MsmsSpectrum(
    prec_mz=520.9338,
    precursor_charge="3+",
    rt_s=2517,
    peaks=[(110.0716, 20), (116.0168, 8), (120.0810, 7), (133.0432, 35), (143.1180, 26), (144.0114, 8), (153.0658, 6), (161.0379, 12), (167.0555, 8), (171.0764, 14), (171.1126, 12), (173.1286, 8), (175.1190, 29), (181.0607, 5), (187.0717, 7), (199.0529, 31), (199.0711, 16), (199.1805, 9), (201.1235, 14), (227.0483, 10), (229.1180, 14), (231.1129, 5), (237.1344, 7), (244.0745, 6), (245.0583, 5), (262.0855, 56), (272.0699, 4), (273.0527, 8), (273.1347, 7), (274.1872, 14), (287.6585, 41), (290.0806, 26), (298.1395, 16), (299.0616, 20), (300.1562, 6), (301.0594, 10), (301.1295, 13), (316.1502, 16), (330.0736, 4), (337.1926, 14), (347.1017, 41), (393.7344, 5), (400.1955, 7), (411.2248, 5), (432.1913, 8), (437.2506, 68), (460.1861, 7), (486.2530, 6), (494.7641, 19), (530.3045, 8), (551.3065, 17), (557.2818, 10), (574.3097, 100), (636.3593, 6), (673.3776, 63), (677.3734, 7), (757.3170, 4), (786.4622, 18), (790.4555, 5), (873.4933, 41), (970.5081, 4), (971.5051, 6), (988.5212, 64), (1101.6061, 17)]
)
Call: C[Carbamidomethyl]EGLIDSLVHYVR
Match confidence: almost certain, 99%
Other possibilities: nothing close
Theoretical neutral mass: 1559.7766 Da
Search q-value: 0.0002
Order not shown by the fragments: C1-E2
Peak assignments:
- 574.3097: y4
- 437.2506: y3
- 988.5212: y8
- 673.3776: y5
- 262.0855: a2
- 287.6585: y4++
- 873.4933: y7
- 347.1017: b3
- 133.0432: a1
- 175.1190: y1
- 143.1180: internal GL-CO
- 290.0806: b2
- 110.0716: immonium H
- 494.7641: y8++
- 786.4622: y6
- 1101.6061: y9
- 551.3065: y9++
- 316.1502: internal IDS
- 298.1395: internal IDS-H2O
- 201.1235: internal SL
- 337.1926: y5++
- 274.1872: y2
- 229.1180: internal ID
- 301.1295: internal HY
- 171.1126: internal GL
- 557.2818: y4-NH3
- 432.1913: a4
- 173.1286: internal SL-CO
- 460.1861: b4
- 400.1955: internal VHY
- 273.1347: internal HY-CO
- 237.1344: internal VH
- 187.0717: internal EG
- 300.1562: internal EGL
- 486.2530: y8-NH3++
- 636.3593: y11++
- 393.7344: y6++
- 970.5081: y8-H2O
- 757.3170: b7-H2O
- 272.0699: b2-H2O

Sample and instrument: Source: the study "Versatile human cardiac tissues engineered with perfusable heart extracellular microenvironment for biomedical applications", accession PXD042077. The sample derives from Sus scrofa domesticus. Sample conditions: material: decellularized heart extracellular matrix hydrogel. Protease for the digest: trypsin. Mass spectrometer: Q Exactive HF. Fragmentation method: HCD.